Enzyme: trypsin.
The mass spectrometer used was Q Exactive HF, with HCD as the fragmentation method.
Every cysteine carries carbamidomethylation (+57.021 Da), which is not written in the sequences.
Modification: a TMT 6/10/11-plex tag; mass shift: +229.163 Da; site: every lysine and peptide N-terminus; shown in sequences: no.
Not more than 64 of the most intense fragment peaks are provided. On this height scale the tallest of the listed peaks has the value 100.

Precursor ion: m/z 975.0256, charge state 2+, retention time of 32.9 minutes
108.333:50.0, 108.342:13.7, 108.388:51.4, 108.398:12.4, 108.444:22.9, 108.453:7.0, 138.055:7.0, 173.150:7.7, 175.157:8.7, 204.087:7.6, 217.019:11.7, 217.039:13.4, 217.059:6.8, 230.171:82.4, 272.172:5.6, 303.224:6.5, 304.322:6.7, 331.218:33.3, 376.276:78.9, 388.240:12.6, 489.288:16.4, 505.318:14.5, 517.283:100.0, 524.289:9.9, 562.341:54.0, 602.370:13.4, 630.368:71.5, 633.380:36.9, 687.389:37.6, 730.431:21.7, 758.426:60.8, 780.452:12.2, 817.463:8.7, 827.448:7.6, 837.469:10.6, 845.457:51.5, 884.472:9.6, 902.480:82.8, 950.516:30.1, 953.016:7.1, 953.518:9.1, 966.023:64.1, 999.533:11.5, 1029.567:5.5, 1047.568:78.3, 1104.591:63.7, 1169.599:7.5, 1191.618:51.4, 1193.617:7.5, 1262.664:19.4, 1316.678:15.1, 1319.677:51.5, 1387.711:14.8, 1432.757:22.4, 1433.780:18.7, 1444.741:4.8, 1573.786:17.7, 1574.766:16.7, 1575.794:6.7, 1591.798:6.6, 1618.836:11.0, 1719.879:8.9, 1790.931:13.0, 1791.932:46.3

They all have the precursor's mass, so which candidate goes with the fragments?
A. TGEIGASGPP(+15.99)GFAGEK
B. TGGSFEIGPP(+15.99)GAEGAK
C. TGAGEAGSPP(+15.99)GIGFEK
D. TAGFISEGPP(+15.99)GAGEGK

The answer is A. Looking at matched b and y ions, we get 29 for A, 7 for B, 7 for C and 6 for D.

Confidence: strong
What each peak is: 376.276 (y1) | 505.318 (y2) | 562.341 (y3) | 633.380 (y4) | 780.452 (y5) | 837.469 (y6) | 950.516 (y7) | 1047.568 (y8) | 524.289 (y8^2+) | 1104.591 (y9) | 1191.618 (y10) | 1262.664 (y11) | 1319.677 (y12) | 1432.757 (y13) | 1618.836 (y15) | 331.218 (b1) | 388.240 (b2) | 517.283 (b3) | 630.368 (b4) | 687.389 (b5) | 758.426 (b6) | 845.457 (b7) | 902.480 (b8) | 999.533 (b9) | 1169.599 (b11) | 1316.678 (b12) | 1387.711 (b13) | 1444.741 (b14) | 1573.786 (b15) | 1029.567 (y8-H2O) | 827.448 (b7-H2O) | 884.472 (b8-H2O) | 303.224 (a1) | 489.288 (a3) | 602.370 (a4) | 730.431 (a6) | 817.463 (a7) | 966.023 (parent-H2O^2+) | 230.171 (intact tag)